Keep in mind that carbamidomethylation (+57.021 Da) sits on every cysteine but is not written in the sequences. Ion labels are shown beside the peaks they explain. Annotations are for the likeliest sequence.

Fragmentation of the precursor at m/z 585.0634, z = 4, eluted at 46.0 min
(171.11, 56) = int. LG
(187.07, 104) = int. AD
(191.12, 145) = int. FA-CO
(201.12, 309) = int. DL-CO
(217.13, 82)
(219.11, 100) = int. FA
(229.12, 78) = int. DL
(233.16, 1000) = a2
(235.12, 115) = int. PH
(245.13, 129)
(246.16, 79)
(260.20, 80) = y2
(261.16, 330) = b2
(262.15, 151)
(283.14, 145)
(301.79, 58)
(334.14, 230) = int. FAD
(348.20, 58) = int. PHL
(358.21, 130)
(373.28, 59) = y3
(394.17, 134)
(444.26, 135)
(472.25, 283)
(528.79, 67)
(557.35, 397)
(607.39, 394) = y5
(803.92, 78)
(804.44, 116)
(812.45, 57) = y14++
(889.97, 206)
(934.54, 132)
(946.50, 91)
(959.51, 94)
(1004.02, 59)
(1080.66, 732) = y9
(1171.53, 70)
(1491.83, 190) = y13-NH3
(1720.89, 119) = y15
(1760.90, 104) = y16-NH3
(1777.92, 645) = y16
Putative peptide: LFADLGN(-nh3)DENGKPTFKPHLIK
Estimated probability: 30%
Alternative assignments: LFADLGNDEN(-nh3)GKPTFKPHLIK, 10%
Observed mass: 2336.224 Da

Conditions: The biological source of the sample is Sordaria macrospora. Sample conditions: strain: R19027 (wild type); genotype: wild type; genome: PRJNA391581; material: mycelium; time: 7 days; medium: BMM liquid medium; method: trypsin digestion, pH 8. Cleavage enzyme: trypsin.